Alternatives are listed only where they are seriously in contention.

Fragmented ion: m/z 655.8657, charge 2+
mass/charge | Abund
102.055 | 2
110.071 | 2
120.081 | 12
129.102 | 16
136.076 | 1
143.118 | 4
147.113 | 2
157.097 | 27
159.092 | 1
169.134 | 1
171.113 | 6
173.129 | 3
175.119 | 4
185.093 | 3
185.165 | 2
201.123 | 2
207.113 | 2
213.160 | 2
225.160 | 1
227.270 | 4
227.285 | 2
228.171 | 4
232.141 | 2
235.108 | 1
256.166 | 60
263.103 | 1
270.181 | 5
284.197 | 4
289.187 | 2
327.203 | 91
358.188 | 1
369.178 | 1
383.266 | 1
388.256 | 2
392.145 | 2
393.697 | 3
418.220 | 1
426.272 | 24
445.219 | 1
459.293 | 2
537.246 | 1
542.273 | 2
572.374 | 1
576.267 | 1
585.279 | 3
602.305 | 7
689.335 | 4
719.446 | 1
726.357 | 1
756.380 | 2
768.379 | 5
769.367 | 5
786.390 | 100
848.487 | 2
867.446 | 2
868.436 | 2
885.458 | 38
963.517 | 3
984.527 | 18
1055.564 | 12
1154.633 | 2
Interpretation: (+43.01)-LVAVVPSPSWGR (prob. 90%)
Mods: carbamylation on the N-terminus
Molecular formula: C60H95N17O16
Precursor error: +2.0 ppm
Share of listed intensity explained: 87%
Residues the ladder does not order: P8-S9
Assignments: {"a1": 129.10, "internal-VA-CO": 143.12, "b1": 157.10, "imm W": 159.09, "internal-VA": 171.11, "y1": 175.12, "internal-PS": 185.09, "a2": 228.17, "y2": 232.14, "b2": 256.17, "internal-VAV": 270.18, "b3": 327.20, "internal-PSPS": 369.18, "y7²⁺": 393.70, "y3": 418.22, "b4": 426.27, "y5-NH3": 585.28, "y5": 602.31, "y6": 689.34, "y7-H2O": 768.38, "y7-NH3": 769.37, "y7": 786.39, "y8-H2O": 867.45, "y8-NH3": 868.44, "y8": 885.46, "y9": 984.53, "y10": 1055.56, "y11": 1154.63}

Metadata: Enzyme used for proteolysis: trypsin. The experiment used HCD for fragmentation.